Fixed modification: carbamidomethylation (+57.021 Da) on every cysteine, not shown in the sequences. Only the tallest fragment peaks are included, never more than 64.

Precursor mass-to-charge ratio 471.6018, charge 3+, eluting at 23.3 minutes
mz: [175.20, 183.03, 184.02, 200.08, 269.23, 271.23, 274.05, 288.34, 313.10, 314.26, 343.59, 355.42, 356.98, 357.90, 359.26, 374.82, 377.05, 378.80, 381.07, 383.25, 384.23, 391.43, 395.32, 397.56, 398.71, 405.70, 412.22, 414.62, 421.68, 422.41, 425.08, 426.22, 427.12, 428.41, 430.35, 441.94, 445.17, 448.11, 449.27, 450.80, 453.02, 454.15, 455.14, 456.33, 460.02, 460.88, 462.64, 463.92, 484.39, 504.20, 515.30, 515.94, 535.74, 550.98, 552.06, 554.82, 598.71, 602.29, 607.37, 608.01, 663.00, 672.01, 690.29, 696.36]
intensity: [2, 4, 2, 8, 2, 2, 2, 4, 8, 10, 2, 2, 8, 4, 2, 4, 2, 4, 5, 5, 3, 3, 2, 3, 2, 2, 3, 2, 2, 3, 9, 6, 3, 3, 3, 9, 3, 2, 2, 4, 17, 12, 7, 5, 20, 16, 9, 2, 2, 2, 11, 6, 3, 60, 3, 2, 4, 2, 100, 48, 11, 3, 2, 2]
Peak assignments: y(1) 175.20, b(2) 200.08, b(3) 313.10, y(7)^2 430.35, b(9)^2 441.94, y(9)^2 515.30, y(10)^2 550.98, y(11)^2 607.37
Best candidate: AQLAAVEKANEIR (confidence 99%)
Molecular formula: C60H105N19O20; Monoisotopic mass: 1411.7783 Da; Share of listed intensity explained: 40%; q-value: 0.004; Observed mass: 1411.784 Da; Order taken from the database: A1-Q2, A5-V6, E7-A9, N10-I12

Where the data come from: Taxonomy: Trypanosoma brucei. Sample details: material: cell lysate; treatment: affinity pull-down with TbUMSBP2 bait; extract: high-salt eluate, SDS-PAGE gel band, tryptic digest. The enzyme used for digestion was trypsin. The spectra come from LTQ Orbitrap, and fragmentation was by CID. MS2 resolution: low (0.5 m/z tolerance).